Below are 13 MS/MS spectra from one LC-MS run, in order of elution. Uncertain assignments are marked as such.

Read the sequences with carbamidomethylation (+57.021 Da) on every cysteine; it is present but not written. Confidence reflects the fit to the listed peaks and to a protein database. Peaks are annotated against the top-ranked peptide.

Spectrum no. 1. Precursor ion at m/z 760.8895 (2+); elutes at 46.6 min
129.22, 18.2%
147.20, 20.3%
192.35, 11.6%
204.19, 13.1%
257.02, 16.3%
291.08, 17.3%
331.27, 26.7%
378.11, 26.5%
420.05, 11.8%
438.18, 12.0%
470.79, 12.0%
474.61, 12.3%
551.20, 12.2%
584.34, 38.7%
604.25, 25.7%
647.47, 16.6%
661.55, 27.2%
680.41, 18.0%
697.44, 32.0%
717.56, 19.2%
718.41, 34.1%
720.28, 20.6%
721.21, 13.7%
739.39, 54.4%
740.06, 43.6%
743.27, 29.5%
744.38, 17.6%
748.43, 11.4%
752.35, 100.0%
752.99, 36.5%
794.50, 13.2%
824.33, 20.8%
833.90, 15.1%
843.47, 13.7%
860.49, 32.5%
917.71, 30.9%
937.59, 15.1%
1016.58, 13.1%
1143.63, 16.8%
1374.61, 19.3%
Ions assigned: 129.22 y1-18 | 147.20 y1 | 204.19 y2 | 257.02 b2 | 291.08 y3 | 331.27 y7^2 | 378.11 y4 | 438.18 b4-17 | 584.34 b5 | 604.25 y6 | 661.55 y7 | 680.41 b6-17 | 697.44 b6 | 824.33 y8 | 843.47 b7-17 | 860.49 b7 | 917.71 b8 | 937.59 y9 | 1143.63 b10 | 1374.61 b13
Interpretation: (+43.01)-GRVVEIYGPESSGK (60%); none of these (40%)
Neutral mass: 1519.764 Da

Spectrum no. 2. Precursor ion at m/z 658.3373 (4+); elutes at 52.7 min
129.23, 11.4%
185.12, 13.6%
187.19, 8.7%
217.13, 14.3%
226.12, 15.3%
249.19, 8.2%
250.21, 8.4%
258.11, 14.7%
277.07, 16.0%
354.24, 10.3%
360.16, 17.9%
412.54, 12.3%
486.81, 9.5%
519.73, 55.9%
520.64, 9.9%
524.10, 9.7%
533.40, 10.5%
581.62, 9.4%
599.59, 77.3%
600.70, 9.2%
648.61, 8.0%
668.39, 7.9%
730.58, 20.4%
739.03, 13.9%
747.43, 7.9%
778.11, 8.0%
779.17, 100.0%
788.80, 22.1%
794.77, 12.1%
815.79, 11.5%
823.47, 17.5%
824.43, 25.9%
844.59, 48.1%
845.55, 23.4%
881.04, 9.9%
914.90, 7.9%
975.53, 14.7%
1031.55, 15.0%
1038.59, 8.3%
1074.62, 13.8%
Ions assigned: 187.19 b2 | 486.81 y9^2 | 519.73 y14^3 | 533.40 y5 | 599.59 y11^2 | 730.58 y13^2 or y7-17 | 747.43 y7 | 778.11 y21^3 | 779.17 y14^2 | 815.79 y22^3 | 844.59 y8 | 845.55 y8 isotope | 914.90 y17^2 | 975.53 b9 | 1074.62 b10
Interpretation: ADITCNKN(+0.98)GVPFDPQKPTITSGIR (80%); ADITCN(+0.98)KNGVPFDPQKPTITSGIR (10%)
From protein: Serine hydroxymethyltransferase (glyA, A9VYW6)
Neutral mass: 2629.320 Da

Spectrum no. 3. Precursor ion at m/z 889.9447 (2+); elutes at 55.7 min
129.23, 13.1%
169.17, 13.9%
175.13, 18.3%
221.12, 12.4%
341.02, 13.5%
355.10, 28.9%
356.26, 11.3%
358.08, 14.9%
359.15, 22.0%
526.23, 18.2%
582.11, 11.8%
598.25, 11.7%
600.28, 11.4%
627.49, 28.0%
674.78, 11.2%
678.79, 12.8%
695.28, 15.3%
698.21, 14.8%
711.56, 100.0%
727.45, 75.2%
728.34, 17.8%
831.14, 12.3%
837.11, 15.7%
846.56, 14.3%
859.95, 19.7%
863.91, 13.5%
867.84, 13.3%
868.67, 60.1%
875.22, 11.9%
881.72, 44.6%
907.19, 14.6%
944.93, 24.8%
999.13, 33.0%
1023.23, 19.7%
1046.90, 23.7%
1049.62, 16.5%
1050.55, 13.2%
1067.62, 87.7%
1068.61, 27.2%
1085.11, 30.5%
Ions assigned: 175.13 y1 | 341.02 b3-17 | 358.08 b3 | 526.23 b5 | 627.49 y10^2 | 695.28 b6-17 | 711.56 y12^2 | 727.45 y6 | 728.34 y6 isotope | 1049.62 y9-18 | 1067.62 y9 | 1068.61 y9 isotope
Interpretation: (+43.01)-QADPAWPKDPEVVQR (35%); none of these (65%)
Neutral mass: 1777.875 Da

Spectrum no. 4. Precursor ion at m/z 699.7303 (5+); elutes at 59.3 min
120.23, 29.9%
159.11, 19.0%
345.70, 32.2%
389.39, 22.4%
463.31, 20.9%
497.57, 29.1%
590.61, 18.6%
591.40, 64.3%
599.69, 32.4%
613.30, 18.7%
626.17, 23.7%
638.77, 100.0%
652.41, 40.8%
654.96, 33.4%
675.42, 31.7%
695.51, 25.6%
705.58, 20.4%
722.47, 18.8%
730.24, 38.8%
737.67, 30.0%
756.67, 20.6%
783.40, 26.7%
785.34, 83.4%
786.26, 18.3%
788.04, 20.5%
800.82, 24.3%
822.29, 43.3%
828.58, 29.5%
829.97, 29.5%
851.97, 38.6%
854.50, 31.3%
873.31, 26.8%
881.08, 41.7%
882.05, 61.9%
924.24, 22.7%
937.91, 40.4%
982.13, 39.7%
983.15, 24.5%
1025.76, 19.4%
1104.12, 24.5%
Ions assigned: 120.23 imm. F | 591.40 y5 | 652.41 b7 | 654.96 y18^3 | 722.47 y13^2 | 783.40 b8 | 785.34 y21^3 | 851.97 y23^3 | 854.50 b9 | 881.08 y24^3 | 937.91 y17^2
Interpretation: DGIHGATMASAEFDESSESKRPTVQVGDPFAEK via the M+1 peak (90%)
Modified residues: none
From protein: Phosphoribosylformylglycinamidine synthase subunit PurL (purL, A0AAX3WEU2)
Neutral mass: 3493.615 Da (M+1 peak)

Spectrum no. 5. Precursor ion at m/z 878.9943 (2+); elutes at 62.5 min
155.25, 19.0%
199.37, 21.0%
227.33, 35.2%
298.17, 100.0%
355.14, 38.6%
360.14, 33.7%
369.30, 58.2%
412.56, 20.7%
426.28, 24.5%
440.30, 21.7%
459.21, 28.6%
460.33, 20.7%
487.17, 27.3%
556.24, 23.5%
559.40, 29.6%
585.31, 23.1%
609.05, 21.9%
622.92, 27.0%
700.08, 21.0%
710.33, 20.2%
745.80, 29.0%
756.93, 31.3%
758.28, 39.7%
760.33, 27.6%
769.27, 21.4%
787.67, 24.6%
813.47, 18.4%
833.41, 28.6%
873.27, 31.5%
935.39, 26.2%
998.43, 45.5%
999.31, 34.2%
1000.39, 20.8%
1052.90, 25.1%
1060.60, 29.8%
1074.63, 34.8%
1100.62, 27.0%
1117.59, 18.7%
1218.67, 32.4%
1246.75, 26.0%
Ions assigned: 199.37 a2 | 227.33 b2 | 298.17 b3 | 360.14 y4 | 369.30 a4 | 440.30 a5 | 559.40 y11^2 | 813.47 y17-18^2 | 1060.60 y10 | 1100.62 y11-17 | 1117.59 y11 | 1218.67 y12
Interpretation: LIAVAATGTDVVDK(+43.01)AAAK (30%); LIAVAATGTDVVDKAAAK(+43.01) (5%); none of these (65%)
Neutral mass: 1755.974 Da

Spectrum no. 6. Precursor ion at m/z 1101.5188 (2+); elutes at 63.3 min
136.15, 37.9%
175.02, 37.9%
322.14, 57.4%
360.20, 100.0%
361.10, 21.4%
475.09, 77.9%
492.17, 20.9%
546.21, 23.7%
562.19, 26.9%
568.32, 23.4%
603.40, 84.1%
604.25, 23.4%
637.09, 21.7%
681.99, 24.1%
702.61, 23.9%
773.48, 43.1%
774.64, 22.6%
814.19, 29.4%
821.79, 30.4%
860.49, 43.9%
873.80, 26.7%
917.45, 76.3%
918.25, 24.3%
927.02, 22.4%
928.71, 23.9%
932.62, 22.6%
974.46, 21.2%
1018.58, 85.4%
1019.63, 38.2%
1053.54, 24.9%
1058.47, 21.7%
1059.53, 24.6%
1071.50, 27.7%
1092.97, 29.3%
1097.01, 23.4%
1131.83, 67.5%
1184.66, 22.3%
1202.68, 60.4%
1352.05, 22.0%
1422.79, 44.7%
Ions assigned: 136.15 imm. Y | 175.02 y1 | 322.14 b3 | 360.20 y3 | 361.10 y3 isotope | 475.09 y4 | 546.21 b5-18 | 603.40 y5 | 604.25 y5 isotope | 702.61 y6 | 773.48 y7 | 774.64 y7 isotope | 860.49 y8 | 917.45 y9 | 918.25 y9 isotope | 1018.58 y10 | 1019.63 y10 isotope | 1053.54 b10-18 | 1071.50 b10 | 1131.83 y11 | 1184.66 b11 | 1202.68 y12 | 1422.79 y14
Interpretation: TGYLEESGYALTGSAVQN(+0.98)GQR (95%)
Modified residues: deamidation on N18
Neutral mass: 2201.023 Da

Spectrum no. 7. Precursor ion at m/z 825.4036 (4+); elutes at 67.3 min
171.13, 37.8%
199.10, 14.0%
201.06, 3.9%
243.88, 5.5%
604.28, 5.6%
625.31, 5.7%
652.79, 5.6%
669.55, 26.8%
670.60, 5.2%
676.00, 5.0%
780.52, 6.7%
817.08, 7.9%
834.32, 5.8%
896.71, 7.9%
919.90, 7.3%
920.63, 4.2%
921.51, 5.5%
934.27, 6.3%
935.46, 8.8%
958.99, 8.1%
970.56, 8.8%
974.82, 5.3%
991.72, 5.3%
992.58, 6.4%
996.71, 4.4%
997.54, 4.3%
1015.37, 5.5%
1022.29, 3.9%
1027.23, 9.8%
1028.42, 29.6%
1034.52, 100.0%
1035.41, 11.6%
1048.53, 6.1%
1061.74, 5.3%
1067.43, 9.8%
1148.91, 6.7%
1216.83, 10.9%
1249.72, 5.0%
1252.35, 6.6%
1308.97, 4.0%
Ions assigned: 171.13 a2 | 199.10 b2 | 604.28 y6 | 834.32 y8 | 935.46 y9 | 991.72 y19^2 | 1027.23 y20^2 | 1028.42 y31-18^3 or y31-17^3 | 1048.53 y10 | 1067.43 y32^3 | 1216.83 y23^2
Interpretation: VVGGLDAAIAHIEAN(+0.98)GSHHTDAIITDDTDAAAR (65%); none of these (35%)
Neutral mass: 3297.585 Da

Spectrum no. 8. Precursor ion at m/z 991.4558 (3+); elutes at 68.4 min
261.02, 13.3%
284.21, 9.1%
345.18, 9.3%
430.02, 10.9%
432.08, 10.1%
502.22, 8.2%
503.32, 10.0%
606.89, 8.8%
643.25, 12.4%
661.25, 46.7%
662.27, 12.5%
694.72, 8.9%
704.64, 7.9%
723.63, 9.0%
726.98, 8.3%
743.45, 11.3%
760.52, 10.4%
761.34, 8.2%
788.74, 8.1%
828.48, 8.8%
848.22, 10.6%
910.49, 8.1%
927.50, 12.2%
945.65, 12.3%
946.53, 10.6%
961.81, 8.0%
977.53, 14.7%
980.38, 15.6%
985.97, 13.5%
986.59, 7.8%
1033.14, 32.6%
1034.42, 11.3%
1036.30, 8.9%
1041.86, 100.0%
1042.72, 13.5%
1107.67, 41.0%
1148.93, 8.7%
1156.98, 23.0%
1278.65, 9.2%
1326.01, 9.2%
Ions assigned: 261.02 y2 | 430.02 y7^2 | 502.22 y4 | 643.25 b5-18 | 661.25 b5 | 662.27 b5 isotope | 704.64 y12^2 | 743.45 y6 | 760.52 b6 | 927.50 y8-18 | 945.65 y8 | 1041.86 y18^2 | 1156.98 y20^2
Interpretation: (+43.01)-SDDNWVMPGKNYDSNNFSDLKQINK (30%); none of these (70%)
Neutral mass: 2971.346 Da

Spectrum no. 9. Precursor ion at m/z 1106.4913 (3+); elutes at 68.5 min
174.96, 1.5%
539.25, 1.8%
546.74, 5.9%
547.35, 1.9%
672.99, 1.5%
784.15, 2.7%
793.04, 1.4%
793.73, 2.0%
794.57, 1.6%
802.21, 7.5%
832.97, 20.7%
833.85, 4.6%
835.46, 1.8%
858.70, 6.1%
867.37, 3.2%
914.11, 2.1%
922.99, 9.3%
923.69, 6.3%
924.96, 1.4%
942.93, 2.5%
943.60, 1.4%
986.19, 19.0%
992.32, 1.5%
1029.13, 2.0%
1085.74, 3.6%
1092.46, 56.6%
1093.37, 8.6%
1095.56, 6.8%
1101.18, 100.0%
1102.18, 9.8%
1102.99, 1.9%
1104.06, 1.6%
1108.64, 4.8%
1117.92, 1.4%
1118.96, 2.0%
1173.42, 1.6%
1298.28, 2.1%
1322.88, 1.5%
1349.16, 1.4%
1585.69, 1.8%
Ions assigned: none
Interpretation: no confident match
Neutral mass: 3316.452 Da

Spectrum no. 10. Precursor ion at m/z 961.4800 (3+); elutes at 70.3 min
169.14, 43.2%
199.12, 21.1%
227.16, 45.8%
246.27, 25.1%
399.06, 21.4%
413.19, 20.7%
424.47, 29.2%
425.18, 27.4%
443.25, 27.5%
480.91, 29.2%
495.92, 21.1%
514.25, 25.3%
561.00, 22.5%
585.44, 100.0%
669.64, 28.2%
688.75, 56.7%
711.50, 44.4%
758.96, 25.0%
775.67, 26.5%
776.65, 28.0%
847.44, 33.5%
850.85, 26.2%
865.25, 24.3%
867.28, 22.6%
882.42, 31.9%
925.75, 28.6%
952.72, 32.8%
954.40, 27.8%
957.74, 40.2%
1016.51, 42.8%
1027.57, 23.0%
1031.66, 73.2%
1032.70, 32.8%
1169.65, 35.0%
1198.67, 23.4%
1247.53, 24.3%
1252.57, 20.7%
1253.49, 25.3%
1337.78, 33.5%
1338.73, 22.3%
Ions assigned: 424.47 b7^2 | 425.18 y3 | 480.91 b8^2 | 585.44 y16^3 or y10^2 | 669.64 y12^2 | 847.44 b7 | 952.72 y18-18^2 | 1027.57 b19^2 | 1031.66 b9 | 1032.70 b9 isotope | 1169.65 y10 | 1337.78 y12 | 1338.73 y12 isotope
Interpretation: RDFETVVLAPESEAPAPEDAFNAHLR via the M+1 peak (85%); none of these (15%)
Modified residues: none
From protein: Maltokinase (treS, A0A1S1P8L9)
Neutral mass: 2881.418 Da (M+1 peak)

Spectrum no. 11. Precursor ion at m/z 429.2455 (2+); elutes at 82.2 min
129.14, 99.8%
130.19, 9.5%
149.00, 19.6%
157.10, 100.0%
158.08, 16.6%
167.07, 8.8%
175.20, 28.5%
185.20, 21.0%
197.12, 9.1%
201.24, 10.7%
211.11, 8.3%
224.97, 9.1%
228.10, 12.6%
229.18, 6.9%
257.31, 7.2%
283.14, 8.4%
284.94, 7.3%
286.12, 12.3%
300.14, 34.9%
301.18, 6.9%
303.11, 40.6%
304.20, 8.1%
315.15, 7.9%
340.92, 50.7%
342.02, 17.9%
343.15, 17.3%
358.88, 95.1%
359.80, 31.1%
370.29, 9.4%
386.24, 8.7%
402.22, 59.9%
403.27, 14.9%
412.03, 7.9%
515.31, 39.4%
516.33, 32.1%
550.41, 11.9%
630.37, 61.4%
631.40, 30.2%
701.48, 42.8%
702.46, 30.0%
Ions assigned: 129.14 a1 | 157.10 b1 | 175.20 y1 | 211.11 b2-17 | 228.10 b2 | 286.12 y3-17 | 303.11 y3 | 315.15 a3 | 343.15 b3 | 402.22 y4 | 403.27 y4 isotope | 515.31 y5 | 630.37 y6 | 631.40 y6 isotope | 701.48 y7
Interpretation: (+43.01)-LADLVGAR (85%); none of these (15%)
Modified residues: carbamylation on the N-terminus
From protein: dTDP-4-dehydrorhamnose reductase (TK0001_1611, A0A2N9ALN2)
Neutral mass: 856.476 Da

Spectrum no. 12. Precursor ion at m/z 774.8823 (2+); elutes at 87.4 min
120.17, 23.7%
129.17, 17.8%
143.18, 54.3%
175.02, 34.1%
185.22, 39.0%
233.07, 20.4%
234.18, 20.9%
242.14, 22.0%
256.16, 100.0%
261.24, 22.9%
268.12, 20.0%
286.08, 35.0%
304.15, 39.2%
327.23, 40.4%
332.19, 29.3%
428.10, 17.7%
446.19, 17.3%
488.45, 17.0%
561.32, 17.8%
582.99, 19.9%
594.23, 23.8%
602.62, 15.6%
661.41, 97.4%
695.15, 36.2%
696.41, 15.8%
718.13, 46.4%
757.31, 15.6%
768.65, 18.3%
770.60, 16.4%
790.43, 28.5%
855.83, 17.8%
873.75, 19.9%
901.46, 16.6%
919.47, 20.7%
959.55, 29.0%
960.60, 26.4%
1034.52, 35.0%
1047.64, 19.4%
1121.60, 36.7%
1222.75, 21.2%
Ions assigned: 120.17 imm. F | 143.18 b1 | 175.02 y1 | 256.16 b2 | 304.15 y2 | 327.23 b3 | 561.32 y9^2 | 661.41 y5 | 790.43 y6 | 901.46 y7-18 | 919.47 y7 | 1034.52 y8 | 1121.60 y9 | 1222.75 y10
Interpretation: (+43.01)-VLATSDEEPFIER (90%)
Modified residues: carbamylation on the N-terminus
From protein: Helix-turn-helix transcriptional regulator (BK022_13645, A0A1S1P4R0)
Neutral mass: 1547.750 Da

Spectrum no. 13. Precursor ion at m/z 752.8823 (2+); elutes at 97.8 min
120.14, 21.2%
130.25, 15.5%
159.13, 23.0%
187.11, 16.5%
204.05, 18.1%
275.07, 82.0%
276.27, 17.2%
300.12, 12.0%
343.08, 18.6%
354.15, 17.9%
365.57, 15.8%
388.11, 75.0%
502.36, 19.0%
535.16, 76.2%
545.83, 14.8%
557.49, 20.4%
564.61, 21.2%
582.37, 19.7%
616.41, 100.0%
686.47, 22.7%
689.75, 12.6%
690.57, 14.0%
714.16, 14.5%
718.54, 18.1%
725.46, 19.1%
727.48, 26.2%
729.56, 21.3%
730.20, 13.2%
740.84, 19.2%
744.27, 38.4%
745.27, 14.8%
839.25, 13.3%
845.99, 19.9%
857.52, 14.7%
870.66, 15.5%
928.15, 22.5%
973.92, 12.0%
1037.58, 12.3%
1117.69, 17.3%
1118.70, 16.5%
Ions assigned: 120.14 imm. F | 204.05 b1 | 275.07 b2 | 388.11 b3 | 535.16 b4 | 616.41 y6 | 857.52 y8 | 1117.69 y10
Interpretation: (+43.01)-CAIFLLQPGADTR (90%)
Modified residues: carbamylation on the N-terminus
Neutral mass: 1503.750 Da

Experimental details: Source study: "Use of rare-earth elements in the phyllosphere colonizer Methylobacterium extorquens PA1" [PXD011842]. Organism(s): Methylorubrum extorquens PA1. Recorded for this sample: strain: PA1; material: bacterial cells. Protein cleavage by trypsin. Data were collected with HCD fragmentation on Orbitrap Fusion. Fragments were measured at unit resolution, so match them within 0.5 m/z.